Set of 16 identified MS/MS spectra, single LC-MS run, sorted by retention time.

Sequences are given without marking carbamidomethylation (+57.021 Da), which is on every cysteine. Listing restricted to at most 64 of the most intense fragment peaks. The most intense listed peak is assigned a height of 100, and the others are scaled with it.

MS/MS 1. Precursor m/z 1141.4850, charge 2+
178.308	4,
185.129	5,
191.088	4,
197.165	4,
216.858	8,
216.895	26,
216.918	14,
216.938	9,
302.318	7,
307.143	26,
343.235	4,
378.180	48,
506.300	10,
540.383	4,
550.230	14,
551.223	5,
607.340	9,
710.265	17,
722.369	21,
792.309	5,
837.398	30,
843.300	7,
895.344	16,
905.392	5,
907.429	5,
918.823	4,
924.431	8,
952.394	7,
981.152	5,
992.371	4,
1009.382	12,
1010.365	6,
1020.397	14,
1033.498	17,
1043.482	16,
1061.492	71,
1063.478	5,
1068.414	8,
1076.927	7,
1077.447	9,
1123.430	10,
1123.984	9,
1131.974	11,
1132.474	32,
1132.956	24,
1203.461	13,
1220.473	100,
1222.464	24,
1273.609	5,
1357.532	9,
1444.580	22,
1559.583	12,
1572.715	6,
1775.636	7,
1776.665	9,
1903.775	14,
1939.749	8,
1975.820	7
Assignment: KLTYTDDSHPNNGGACGDACK as its M+1 isotope
Assignment confidence: 99%
Share of listed intensity explained: 72%
Matched peaks: 307.143 y2, 378.180 y3, 550.230 y5, 710.265 y6, 895.344 y9, 1009.382 y10, 1123.430 y11, 1220.473 y12, 1357.532 y13, 1444.580 y14, 1559.583 y15, 1775.636 y17, 1020.397 y19^2, 1076.927 y20^2, 343.235 b3, 506.300 b4, 607.340 b5, 722.369 b6, 837.398 b7, 924.431 b8, 1061.492 b9, 1903.775 b18, 952.394 b18^2, 992.371 y10-NH3, 1203.461 y12-NH3, 1068.414 y20-NH3^2, 1043.482 b9-H2O, 1033.498 a9, 1131.974 parent-H2O^2, 1132.474 parent-NH3^2

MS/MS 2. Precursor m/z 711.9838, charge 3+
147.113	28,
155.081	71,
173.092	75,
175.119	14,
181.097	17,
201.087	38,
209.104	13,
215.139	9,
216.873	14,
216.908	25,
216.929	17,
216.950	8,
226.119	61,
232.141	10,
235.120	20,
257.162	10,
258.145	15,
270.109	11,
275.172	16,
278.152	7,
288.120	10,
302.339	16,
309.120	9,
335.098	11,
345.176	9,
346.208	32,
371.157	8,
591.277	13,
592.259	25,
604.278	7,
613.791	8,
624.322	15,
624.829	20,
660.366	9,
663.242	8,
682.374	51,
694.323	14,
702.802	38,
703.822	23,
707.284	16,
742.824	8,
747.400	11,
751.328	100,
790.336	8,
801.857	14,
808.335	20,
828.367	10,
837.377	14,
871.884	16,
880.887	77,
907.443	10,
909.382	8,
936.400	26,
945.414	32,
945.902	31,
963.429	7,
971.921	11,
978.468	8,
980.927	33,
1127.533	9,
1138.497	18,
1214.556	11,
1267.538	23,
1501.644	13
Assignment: ATAESATPHECACSTNVAQK as its M+1 isotope
Assignment confidence: 99%
Share of listed intensity explained: 63%
Matched peaks: 147.113 y1, 275.172 y2, 346.208 y3, 660.366 y6, 747.400 y7, 978.468 y9, 1138.497 y10, 1267.538 y11, 702.802 y12^2, 1501.644 y13, 751.328 y13^2, 801.857 y14^2, 837.377 y15^2, 880.887 y16^2, 945.414 y17^2, 980.927 y18^2, 173.092 b2, 257.162 y2-H2O, 258.145 y2-NH3, 828.367 y15-H2O^2, 871.884 y16-H2O^2, 936.400 y17-H2O^2, 971.921 y18-H2O^2, 155.081 b2-H2O, 226.119 b3-H2O, 201.087 int AE, 235.120 int PH, 270.109 int AES-H2O, 288.120 int AES

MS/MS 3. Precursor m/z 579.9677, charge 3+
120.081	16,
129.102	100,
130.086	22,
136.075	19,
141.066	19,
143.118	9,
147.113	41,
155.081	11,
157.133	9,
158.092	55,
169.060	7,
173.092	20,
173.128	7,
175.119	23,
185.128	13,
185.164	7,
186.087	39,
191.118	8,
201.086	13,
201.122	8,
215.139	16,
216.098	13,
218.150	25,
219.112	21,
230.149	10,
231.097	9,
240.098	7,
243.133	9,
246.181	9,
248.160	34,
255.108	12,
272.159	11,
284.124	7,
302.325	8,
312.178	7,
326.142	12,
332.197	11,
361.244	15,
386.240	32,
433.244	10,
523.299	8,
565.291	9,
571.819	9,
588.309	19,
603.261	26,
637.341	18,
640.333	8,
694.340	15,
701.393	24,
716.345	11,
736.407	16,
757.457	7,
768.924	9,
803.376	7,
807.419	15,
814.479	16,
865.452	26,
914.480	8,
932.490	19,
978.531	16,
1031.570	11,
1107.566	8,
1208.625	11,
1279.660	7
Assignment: NASAIATEIEVNHPAAK as its M+2 isotope
Assignment confidence: 90%
Share of listed intensity explained: 46%
Matched peaks: 147.113 y1, 218.150 y2, 386.240 y4, 523.299 y5, 637.341 y6, 736.407 y7, 865.452 y8, 978.531 y9, 1107.566 y10, 1208.625 y11, 1279.660 y12, 640.333 y12^2, 186.087 b2, 129.102 y1-H2O, 130.086 y1-NH3, 201.122 y2-NH3, 272.159 y3-NH3, 169.060 b2-NH3, 255.108 b3-H2O, 326.142 b4-H2O, 158.092 a2

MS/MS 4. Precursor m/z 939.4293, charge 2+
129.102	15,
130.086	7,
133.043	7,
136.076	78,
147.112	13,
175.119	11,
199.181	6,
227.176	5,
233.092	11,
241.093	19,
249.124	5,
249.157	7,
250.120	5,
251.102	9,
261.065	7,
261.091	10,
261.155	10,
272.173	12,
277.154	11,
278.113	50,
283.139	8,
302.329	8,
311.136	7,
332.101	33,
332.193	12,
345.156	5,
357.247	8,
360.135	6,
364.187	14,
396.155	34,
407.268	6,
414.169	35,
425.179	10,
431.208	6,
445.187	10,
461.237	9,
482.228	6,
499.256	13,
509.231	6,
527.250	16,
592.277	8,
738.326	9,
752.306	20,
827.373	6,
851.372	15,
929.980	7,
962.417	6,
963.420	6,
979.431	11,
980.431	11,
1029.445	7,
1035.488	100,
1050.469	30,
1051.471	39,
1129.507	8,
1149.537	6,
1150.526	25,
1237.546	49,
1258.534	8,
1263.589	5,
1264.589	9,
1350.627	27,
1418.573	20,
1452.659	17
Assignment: YNFTSNVAQVCMEANK as its M+2 isotope
Assignment confidence: 99%
Share of listed intensity explained: 37%
Matched peaks: 147.112 y1, 261.155 y2, 332.193 y3, 461.237 y4, 592.277 y5, 752.306 y6, 851.372 y7, 979.431 y8, 1050.469 y9, 1149.537 y10, 1263.589 y11, 278.113 b2, 425.179 b3, 129.102 y1-H2O, 130.086 y1-NH3, 250.120 a2, 133.043 C(cam) immonium, 136.076 Y immonium, 980.431 y8+i, 1051.471 y9+i, 1264.589 y11+i

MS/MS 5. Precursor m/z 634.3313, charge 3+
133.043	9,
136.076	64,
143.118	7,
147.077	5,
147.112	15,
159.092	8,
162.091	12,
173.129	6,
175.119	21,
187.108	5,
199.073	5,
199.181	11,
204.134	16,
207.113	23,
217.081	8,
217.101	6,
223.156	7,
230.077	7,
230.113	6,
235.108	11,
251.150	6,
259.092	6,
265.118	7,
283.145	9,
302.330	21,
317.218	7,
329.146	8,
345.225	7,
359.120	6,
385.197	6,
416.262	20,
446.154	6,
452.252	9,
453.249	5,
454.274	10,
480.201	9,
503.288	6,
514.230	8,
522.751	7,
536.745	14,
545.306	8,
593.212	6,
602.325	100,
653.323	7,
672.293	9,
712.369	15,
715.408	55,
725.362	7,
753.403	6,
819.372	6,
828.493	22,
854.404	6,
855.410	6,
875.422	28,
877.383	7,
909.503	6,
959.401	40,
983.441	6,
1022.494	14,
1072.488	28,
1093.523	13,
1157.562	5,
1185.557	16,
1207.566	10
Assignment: NNRPSTCELLLGEAGLR as its M+1 isotope
Assignment confidence: 99%
Share of listed intensity explained: 41%
Matched peaks: 175.119 y1, 345.225 y3, 416.262 y4, 545.306 y5, 602.325 y6, 715.408 y7, 828.493 y8, 385.197 b3, 959.401 b8, 480.201 b8^2, 1072.488 b9, 536.745 b9^2, 1185.557 b10, 133.043 C(cam) immonium

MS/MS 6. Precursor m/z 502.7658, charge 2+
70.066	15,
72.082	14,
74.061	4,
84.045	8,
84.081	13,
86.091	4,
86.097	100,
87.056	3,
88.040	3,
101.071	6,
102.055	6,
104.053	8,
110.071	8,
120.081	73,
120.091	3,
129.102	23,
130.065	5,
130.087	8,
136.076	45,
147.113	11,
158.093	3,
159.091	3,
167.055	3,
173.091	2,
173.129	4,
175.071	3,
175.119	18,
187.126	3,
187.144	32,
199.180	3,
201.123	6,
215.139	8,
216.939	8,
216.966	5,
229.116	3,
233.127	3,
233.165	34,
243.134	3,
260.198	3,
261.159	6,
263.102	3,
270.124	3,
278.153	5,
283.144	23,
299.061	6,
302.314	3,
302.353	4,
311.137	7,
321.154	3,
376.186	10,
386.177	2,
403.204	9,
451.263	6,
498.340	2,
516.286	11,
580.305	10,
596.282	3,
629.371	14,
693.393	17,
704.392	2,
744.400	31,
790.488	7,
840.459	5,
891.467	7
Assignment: YFIELYR as its M+1 isotope
Assignment confidence: 85%
Competing matches: another sequence or form, probability 15%
Share of listed intensity explained: 53%
Matched peaks: 175.119 y1, 451.263 y3, 580.305 y4, 693.393 y5, 840.459 y6, 311.137 b2, 158.093 y1-NH3, 321.154 y2-NH3, 283.144 a2, 215.139 int IE-CO, 233.165 int FI-CO, 243.134 int IE, 261.159 int FI, 84.045 E-H2O immonium, 86.097 L/I immonium, 102.055 E immonium, 120.081 F immonium, 136.076 Y immonium

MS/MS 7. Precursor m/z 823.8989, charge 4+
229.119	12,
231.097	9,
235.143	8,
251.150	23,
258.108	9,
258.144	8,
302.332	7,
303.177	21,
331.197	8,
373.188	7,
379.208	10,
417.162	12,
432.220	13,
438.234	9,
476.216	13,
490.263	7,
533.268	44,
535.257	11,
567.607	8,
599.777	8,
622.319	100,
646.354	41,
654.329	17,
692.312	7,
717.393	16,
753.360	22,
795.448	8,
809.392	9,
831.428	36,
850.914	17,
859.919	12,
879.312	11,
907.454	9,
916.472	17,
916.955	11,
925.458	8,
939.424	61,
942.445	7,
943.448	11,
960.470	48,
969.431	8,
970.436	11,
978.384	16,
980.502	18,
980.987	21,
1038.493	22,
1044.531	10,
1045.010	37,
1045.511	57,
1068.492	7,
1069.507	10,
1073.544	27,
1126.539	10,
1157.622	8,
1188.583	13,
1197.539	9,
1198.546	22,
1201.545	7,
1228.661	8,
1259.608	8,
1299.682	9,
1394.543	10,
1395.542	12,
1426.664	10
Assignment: LHQVSHEELPHFYTLQEYVDAMPSYQK as its M+3 isotope
Assignment confidence: 99%
Share of listed intensity explained: 50%
Matched peaks: 438.234 y3, 622.319 y5, 753.360 y6, 939.424 y8, 1038.493 y9, 1201.545 y10, 251.150 b2, 379.208 b3, 1073.544 b9, 654.329 b11^2, 809.392 b13^2, 859.919 b14^2, 916.472 b15^2, 980.502 b16^2, 1045.010 b17^2, 1126.539 b18^2, 1426.664 b24^2, 258.144 y2-NH3, 942.445 b8-H2O, 850.914 b14-H2O^2, 907.454 b15-H2O^2, 258.108 int QE, 476.216 int PSYQ, 943.448 b8-H2O+i, 1045.511 b17^2+i

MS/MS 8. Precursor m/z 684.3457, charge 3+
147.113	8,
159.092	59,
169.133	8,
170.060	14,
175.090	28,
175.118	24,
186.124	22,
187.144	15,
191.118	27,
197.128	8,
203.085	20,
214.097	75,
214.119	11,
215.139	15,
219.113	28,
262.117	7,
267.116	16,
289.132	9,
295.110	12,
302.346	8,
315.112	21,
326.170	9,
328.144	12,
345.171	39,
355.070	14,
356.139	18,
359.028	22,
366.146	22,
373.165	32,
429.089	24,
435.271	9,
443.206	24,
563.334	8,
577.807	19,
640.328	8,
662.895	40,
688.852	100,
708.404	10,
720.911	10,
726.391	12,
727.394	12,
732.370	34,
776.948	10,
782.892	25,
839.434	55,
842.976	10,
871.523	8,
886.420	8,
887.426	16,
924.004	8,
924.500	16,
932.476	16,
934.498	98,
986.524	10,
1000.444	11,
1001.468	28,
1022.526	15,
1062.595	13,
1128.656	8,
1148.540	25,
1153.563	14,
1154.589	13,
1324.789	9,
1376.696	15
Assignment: WWLTSPGCKPEYSLGIR as its M+1 isotope
Assignment confidence: 99%
Share of listed intensity explained: 43%
Matched peaks: 175.118 y1, 708.404 y6, 934.498 y8, 1062.595 y9, 640.328 y11^2, 1376.696 y12, 688.852 y12^2, 732.370 y13^2, 782.892 y14^2, 839.434 y15^2, 932.476 y16^2, 373.165 b2, 345.171 a2, 315.112 int PGC, 443.206 int PGCK, 159.092 W immonium

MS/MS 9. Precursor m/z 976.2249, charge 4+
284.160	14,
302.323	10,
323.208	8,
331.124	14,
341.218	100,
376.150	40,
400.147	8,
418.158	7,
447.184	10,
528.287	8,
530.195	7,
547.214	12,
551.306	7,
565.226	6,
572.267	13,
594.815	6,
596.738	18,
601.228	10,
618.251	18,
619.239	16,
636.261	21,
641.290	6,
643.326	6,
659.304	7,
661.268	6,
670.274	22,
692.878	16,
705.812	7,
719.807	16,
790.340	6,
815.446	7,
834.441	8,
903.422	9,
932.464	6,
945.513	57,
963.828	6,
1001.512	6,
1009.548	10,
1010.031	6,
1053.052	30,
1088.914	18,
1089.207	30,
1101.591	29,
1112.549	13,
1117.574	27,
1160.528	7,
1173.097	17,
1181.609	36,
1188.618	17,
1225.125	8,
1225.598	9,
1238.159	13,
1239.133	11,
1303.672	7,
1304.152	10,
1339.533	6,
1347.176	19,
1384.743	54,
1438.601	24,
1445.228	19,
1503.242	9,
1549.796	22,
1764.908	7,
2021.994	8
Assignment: SNESFAPYDPVSMIQESQPYSESLRPYQSLKPPK as its M+2 isotope
Assignment confidence: 90%
Share of listed intensity explained: 56%
Matched peaks: 341.218 y3, 815.446 y14^2, 945.513 y16^2, 1009.548 y17^2, 1053.052 y18^2, 1117.574 y19^2, 1181.609 y20^2, 1238.159 y21^2, 1303.672 y22^2, 1347.176 y23^2, 1445.228 y25^2, 963.828 y25^3, 1112.549 y29^3, 331.124 b3, 418.158 b4, 565.226 b5, 636.261 b6, 323.208 y3-H2O, 1173.097 y20-NH3^2, 400.147 b4-H2O, 547.214 b5-H2O, 618.251 b6-H2O, 619.239 b6-NH3, 284.160 int PVS, 376.150 int PYD, 447.184 int APYD, 528.287 int PVSMI, 572.267 int PYDPV, 659.304 int PYDPVS

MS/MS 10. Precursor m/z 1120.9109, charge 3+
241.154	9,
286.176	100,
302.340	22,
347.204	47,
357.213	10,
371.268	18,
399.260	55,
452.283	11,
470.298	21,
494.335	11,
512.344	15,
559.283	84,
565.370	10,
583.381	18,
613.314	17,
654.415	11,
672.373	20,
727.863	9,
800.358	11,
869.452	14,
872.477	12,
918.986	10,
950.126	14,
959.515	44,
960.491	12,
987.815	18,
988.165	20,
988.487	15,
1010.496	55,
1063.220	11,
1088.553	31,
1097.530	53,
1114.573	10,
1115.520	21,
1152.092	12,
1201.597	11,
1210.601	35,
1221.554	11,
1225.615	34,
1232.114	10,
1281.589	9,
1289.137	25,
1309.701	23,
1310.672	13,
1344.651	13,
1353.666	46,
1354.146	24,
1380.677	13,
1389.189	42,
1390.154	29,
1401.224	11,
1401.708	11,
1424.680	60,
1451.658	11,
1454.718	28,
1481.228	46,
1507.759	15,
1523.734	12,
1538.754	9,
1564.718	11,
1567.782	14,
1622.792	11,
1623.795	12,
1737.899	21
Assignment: TALILAAENCHTEVVGLLTQHESSLLPDATR as its M+1 isotope
Assignment confidence: 99%
Share of listed intensity explained: 64%
Matched peaks: 347.204 y3, 559.283 y5, 672.373 y6, 872.477 y8, 959.515 y9, 1088.553 y10, 1225.615 y11, 613.314 y11^2, 1353.666 y12, 1454.718 y13, 727.863 y13^2, 1567.782 y14, 1737.899 y16, 869.452 y16^2, 918.986 y17^2, 1152.092 y21^2, 1232.114 y22^2, 1289.137 y23^2, 1389.189 y25^2, 1481.228 y27^2, 1063.220 y29^3, 286.176 b3, 399.260 b4, 512.344 b5, 583.381 b6, 654.415 b7, 1424.680 b13, 1523.734 b14, 1622.792 b15, 1401.224 b26^2, 1344.651 y24-H2O^2, 1380.677 y25-NH3^2, 494.335 b5-H2O, 565.370 b6-H2O, 1114.573 parent-H2O^3, 1623.795 b15+i

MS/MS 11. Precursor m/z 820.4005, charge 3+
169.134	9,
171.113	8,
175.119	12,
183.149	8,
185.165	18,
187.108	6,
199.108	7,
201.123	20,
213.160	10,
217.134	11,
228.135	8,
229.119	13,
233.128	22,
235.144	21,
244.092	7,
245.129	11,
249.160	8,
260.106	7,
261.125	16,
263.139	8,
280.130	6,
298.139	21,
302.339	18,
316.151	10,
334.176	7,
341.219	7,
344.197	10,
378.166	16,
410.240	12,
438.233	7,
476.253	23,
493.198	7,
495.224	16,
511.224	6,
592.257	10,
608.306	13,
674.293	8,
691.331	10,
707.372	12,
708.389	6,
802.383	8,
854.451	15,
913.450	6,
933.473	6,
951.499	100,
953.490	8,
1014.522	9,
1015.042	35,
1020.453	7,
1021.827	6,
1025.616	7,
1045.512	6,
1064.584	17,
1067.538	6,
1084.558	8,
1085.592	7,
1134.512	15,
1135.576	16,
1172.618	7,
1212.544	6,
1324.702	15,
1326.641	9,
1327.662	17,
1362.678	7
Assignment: VYDVDVEAENPYLPFVLCSTK as its M+1 isotope
Assignment confidence: 98%
Share of listed intensity explained: 38%
Matched peaks: 495.224 y4, 608.306 y5, 707.372 y6, 854.451 y7, 951.499 y8, 476.253 y8^2, 1064.584 y9, 1324.702 y11, 263.139 b2, 378.166 b3, 592.257 b5, 691.331 b6, 1020.453 b9, 245.129 b2-H2O, 235.144 a2, 344.197 int PFV

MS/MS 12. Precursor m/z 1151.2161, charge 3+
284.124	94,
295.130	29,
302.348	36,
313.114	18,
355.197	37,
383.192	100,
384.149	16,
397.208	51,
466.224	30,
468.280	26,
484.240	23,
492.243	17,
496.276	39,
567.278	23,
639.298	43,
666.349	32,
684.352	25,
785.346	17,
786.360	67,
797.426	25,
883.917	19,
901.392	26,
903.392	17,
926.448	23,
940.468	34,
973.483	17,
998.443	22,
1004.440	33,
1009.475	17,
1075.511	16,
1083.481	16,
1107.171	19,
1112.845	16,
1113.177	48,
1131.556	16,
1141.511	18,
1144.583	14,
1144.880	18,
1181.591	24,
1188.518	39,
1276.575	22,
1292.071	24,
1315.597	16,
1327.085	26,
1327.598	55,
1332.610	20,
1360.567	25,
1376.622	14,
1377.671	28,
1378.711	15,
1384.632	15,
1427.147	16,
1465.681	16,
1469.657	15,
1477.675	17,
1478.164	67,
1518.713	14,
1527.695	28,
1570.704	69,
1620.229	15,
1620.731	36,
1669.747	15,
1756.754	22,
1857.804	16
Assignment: IPGEVTTVANSVWTHTGEPLGDWTDFKSEFE as its M+2 isotope
Assignment confidence: 98%
Share of listed intensity explained: 60%
Matched peaks: 295.130 y2, 639.298 y5, 786.360 y6, 901.392 y7, 1188.518 y9, 1360.567 y11, 1570.704 y13, 1756.754 y15, 1857.804 y16, 1141.511 y19^2, 1327.085 y23^2, 1376.622 y24^2, 1427.147 y25^2, 1477.675 y26^2, 1620.229 y29^2, 1112.845 y30^3, 397.208 b4, 496.276 b5, 797.426 b8, 940.468 b18^2, 1131.556 b22^2, 1332.610 b25^2, 1518.713 y27-NH3^2, 468.280 a5, 1144.880 parent-NH3^3, 284.124 int PGE, 383.192 int PGEV, 484.240 int PGEVT, 492.243 int TDFK, 1113.177 y30^3+i, 1327.598 y23^2+i, 1620.731 y29^2+i

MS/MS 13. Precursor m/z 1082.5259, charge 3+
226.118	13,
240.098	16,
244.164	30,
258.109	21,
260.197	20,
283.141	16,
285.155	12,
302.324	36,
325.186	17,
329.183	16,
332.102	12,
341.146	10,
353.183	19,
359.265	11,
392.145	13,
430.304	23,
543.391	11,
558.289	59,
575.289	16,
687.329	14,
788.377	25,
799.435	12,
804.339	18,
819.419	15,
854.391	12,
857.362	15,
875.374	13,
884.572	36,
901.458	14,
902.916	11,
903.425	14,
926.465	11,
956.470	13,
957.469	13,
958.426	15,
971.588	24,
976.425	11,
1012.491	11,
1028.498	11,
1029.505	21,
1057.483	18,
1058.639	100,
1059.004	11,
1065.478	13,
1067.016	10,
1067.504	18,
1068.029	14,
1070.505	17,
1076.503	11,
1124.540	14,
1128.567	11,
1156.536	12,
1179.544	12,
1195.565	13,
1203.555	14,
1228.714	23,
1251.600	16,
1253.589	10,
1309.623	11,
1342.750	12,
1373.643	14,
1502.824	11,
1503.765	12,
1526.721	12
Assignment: AISDSGSGEATVQFDEFCNGISSPLMLAVLK as its M+2 isotope
Assignment confidence: 90%
Share of listed intensity explained: 46%
Matched peaks: 260.197 y2, 359.265 y3, 430.304 y4, 543.391 y5, 884.572 y8, 971.588 y9, 1058.639 y10, 1228.714 y12, 1342.750 y13, 1502.824 y14, 804.339 b9, 875.374 b10, 976.425 b11, 1203.555 b13, 1012.491 y18-NH3^2, 857.362 b10-H2O, 958.426 b11-H2O, 1057.483 b12-H2O, 244.164 a3, 240.098 int GEA-H2O, 258.109 int GEA, 285.155 int NGI, 329.183 int TVQ, 332.102 int CNG, 392.145 int FDE

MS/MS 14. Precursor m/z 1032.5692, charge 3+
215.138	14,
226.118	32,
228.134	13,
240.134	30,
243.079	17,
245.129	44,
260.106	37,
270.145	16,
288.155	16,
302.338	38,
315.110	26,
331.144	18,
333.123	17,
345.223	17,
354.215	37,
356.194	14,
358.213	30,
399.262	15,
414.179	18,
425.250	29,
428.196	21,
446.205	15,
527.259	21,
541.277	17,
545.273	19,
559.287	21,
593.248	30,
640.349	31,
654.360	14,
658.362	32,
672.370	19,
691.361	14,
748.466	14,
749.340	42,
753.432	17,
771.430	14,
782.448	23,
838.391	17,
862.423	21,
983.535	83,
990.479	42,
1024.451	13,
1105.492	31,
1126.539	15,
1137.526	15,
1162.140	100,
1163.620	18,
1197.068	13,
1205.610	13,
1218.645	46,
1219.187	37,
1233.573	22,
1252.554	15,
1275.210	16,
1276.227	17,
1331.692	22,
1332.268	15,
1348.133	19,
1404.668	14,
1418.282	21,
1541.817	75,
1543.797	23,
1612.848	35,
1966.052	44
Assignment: VCATLLLPFIPQKAPLILDQLGVSSEDR as its M+2 isotope
Assignment confidence: 99%
Share of listed intensity explained: 61%
Matched peaks: 593.248 y5, 749.340 y7, 862.423 y8, 990.479 y9, 1105.492 y10, 1331.692 y12, 1541.817 y14, 1612.848 y15, 1966.052 y18, 983.535 y18^2, 1162.140 y21^2, 1275.210 y23^2, 260.106 b2, 331.144 b3, 545.273 b5, 658.362 b6, 771.430 b7, 414.179 b4-H2O, 527.259 b5-H2O, 640.349 b6-H2O, 753.432 b7-H2O, 215.138 int TL, 226.118 int PQ, 245.129 int PF, 315.110 int CAT-H2O, 333.123 int CAT, 354.215 int PQK, 358.213 int LPF, 399.262 int ATLL, 425.250 int PQKA, 446.205 int CATL

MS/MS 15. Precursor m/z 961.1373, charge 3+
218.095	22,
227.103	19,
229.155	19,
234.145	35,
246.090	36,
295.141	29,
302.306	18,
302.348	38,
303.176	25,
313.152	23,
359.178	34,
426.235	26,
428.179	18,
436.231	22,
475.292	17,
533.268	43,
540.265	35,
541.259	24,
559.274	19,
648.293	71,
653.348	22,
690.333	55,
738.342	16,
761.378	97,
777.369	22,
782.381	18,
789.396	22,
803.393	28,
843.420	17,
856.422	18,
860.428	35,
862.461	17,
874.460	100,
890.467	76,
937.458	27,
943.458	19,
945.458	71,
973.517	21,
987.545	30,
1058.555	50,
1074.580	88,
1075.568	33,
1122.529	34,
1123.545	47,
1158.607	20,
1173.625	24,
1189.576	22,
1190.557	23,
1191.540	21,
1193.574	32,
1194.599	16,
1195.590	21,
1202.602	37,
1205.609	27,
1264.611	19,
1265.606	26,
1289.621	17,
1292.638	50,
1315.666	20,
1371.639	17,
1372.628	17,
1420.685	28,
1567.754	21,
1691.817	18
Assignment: DGTTALMLASEVGCTEAVSLLLDTEAGR as its M+1 isotope
Assignment confidence: 90%
Share of listed intensity explained: 31%
Matched peaks: 303.176 y3, 533.268 y5, 648.293 y6, 761.378 y7, 874.460 y8, 987.545 y9, 1074.580 y10, 1691.817 y16, 559.274 b6, 803.393 b8, 1189.576 b12, 428.179 b5-H2O, 541.259 b6-H2O, 856.422 b9-H2O, 943.458 b10-H2O

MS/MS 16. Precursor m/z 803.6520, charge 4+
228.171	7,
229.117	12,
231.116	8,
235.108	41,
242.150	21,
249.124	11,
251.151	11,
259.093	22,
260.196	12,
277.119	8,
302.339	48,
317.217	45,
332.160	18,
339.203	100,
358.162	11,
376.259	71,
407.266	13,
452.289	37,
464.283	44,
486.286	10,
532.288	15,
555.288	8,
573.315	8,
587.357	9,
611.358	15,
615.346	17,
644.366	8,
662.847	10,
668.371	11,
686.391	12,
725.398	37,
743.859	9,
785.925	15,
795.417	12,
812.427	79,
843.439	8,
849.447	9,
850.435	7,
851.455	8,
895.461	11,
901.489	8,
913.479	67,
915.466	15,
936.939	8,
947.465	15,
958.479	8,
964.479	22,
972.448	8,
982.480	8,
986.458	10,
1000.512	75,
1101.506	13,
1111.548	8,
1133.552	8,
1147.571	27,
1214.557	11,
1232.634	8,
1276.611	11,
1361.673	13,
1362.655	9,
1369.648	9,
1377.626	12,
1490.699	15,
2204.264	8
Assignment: SFPIQLYLDAATHTFVEEFSTSNFFGIK as its M+2 isotope
Assignment confidence: 98%
Share of listed intensity explained: 64%
Matched peaks: 260.196 y2, 317.217 y3, 464.283 y4, 611.358 y5, 725.398 y6, 812.427 y7, 913.479 y8, 1000.512 y9, 1147.571 y10, 1276.611 y11, 235.108 b2, 332.160 b3, 686.391 b6, 849.447 b7, 795.417 y7-NH3, 895.461 y8-H2O, 982.480 y9-H2O, 743.859 y13-H2O^2, 936.939 y16-NH3^2, 555.288 b5-H2O, 668.371 b6-H2O, 958.479 b17-H2O^2, 229.117 int LD, 242.150 int IQ, 249.124 int TF, 259.093 int EE, 277.119 int EF, 339.203 int PIQ, 358.162 int VEE, 452.289 int PIQL, 615.346 int PIQLY

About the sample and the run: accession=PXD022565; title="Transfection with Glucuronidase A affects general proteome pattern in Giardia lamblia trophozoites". This one is from Giardia duodenalis assemblage B. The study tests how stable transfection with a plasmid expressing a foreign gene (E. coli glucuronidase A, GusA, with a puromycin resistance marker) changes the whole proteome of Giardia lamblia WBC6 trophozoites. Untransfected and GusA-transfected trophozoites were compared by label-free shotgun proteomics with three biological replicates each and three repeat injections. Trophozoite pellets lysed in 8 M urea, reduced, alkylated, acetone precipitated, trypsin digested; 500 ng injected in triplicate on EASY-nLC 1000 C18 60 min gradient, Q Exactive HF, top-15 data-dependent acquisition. Sample details: strain: WBC6; material: trophozoites; genotype: wild type (untransfected); medium: modified TYI-S-33. Proteins were proteolysed with trypsin. Mass spectrometer Q Exactive HF, fragmentation HCD.